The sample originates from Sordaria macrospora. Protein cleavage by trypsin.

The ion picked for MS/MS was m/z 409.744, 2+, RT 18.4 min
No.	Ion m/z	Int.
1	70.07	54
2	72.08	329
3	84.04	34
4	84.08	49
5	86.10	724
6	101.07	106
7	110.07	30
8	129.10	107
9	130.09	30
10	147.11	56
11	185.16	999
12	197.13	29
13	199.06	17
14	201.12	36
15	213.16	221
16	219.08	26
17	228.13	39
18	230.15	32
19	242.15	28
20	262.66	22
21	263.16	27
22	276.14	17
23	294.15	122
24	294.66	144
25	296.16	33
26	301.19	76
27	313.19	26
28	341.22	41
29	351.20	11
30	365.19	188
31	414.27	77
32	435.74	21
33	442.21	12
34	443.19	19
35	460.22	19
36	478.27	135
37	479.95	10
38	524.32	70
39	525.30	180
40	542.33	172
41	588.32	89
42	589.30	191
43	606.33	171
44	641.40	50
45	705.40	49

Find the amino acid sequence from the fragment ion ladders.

The precursor, m/z 409.744 with charge state 2+, has neutral mass 817.473 Da.

Take water plus a proton (19.018) as the start and read the y series from the C-terminus:
y1 147.11: +128.09 = K
y2 294.15: +147.04 = M(+15.99)
y3 365.19: +71.04 = A
y4 478.27: +113.08 = L/I
y5 606.33: +128.06 = Q
y6 705.40: +99.07 = V
Step from the final y ion to the whole peptide (MH+): 113.08 = L/I

With a proton (1.007) as the starting point, the b ladder from the N-terminus reads:
b2 213.16: +212.15 = a gap, perhaps L/I + V
b3 341.22: +128.06 = Q

Match: LVQLAM(+15.99)K, calculated mass 817.473 Da. These steps cannot tell L from I.

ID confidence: very high, 99%
Labelled peaks: [(147.11, "y1 +K"), (294.15, "y2 +M(+15.99)"), (365.19, "y3 +A"), (478.27, "y4 +L"), (606.33, "y5 +Q"), (705.40, "y6 +V"), (213.16, "b2 +LV"), (341.22, "b3 +Q"), (129.10, "y1-H2O"), (130.09, "y1-NH3"), (230.15, "y2-CH4SO"), (276.14, "y2-H2O"), (301.19, "y3-CH4SO"), (414.27, "y4-CH4SO"), (542.33, "y5-CH4SO"), (589.30, "y5-NH3"), (641.40, "y6-CH4SO"), (185.16, "a2"), (219.08, "internal AM(+15.99)"), (228.13, "internal VQ"), (242.15, "internal QL"), (313.19, "internal QLA"), (460.22, "internal QLAM(+15.99)"), (72.08, "Imm-V"), (84.04, "Imm-Q-NH3"), (84.08, "Imm-K-NH3"), (86.10, "Imm-L/I"), (101.07, "Imm-Q")]